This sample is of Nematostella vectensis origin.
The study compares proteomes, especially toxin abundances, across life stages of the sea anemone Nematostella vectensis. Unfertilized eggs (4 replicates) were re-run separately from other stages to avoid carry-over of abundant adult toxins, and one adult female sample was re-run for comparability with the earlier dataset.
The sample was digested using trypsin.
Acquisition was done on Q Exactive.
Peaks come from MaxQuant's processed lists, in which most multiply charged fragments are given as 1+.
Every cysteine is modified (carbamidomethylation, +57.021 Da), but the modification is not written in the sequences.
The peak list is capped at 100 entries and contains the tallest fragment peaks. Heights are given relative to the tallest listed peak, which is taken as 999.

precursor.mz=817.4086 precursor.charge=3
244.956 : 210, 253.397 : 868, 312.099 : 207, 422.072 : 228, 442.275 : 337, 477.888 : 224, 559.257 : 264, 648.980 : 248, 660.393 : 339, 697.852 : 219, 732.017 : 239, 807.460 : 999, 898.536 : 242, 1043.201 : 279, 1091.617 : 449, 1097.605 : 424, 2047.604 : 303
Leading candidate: MAEEINETLQEAGQVFIAELSK (confidence 60%)
Observed mass: 2449.204 Da
Peak identities: 660.393 = y6; 807.460 = y7; 1091.617 = y10